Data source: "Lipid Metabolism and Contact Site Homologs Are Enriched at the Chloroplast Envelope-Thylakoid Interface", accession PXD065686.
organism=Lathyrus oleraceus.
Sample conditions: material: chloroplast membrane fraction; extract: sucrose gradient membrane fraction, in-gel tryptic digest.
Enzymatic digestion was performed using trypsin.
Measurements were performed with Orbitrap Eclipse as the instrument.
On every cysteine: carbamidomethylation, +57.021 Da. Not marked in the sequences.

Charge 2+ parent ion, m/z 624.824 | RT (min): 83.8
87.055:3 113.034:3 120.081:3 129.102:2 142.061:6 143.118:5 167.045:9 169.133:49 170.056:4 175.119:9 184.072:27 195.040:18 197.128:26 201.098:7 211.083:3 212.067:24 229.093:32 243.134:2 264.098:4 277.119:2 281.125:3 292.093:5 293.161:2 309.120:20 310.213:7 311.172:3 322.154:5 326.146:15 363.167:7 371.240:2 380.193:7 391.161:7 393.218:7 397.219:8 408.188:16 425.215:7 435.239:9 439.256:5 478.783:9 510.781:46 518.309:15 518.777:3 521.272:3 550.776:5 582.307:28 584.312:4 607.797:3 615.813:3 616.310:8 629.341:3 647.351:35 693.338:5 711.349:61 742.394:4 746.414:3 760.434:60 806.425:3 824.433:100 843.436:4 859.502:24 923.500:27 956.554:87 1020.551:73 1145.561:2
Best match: NNPVIEFLM[+15.9949]R [near certain]
PTMs: oxidation on M9; Molecular formula: C55H89N15O16S; Bond coverage: 8 of 9; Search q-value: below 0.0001; Protein: GYF domain-containing protein (KIW84_076767, A0A9D4VXE0); Position in protein: 158-167; Observed mass: 1247.633 Da; Order not shown by the fragments: none
Fragment annotation:
87.055 3 a1
113.034 3 unknown
120.081 3 imm(F)
129.102 2 unknown
142.061 6 unknown
143.118 5 unknown
167.045 9 unknown
169.133 49 int(PV-CO)
170.056 4 unknown
175.119 9 y1
184.072 27 unknown
195.040 18 unknown
197.128 26 int(PV)
201.098 7 a2
211.083 3 b2-H2O
212.067 24 b2-NH3
229.093 32 b2
243.134 2 int(IE)
264.098 4 unknown
277.119 2 int(EF)
281.125 3 unknown
292.093 5 unknown
293.161 2 unknown
309.120 20 b3-NH3
310.213 7 int(PVI)
311.172 3 int(NPV)
322.154 5 y2
326.146 15 b3
363.167 7 unknown
371.240 2 y3-CH4SO
380.193 7 unknown
391.161 7 unknown
393.218 7 unknown
397.219 8 a4
408.188 16 b4-NH3
425.215 7 b4
435.239 9 y3
439.256 5 int(PVIE)
478.783 9 y8-CH4SO++
510.781 46 y8++
518.309 15 y4-CH4SO
518.777 3 unknown
521.272 3 b5-NH3
550.776 5 unknown
582.307 28 y4
584.312 4 unknown
607.797 3 unknown
615.813 3 prec-H2O++
616.310 8 prec-NH3++
629.341 3 unknown
647.351 35 y5-CH4SO
693.338 5 y5-H2O
711.349 61 y5
742.394 4 unknown
746.414 3 unknown
760.434 60 y6-CH4SO
806.425 3 y6-H2O
824.433 100 y6
843.436 4 unknown
859.502 24 y7-CH4SO
923.500 27 y7
956.554 87 y8-CH4SO
1020.551 73 y8
1145.561 2 unknown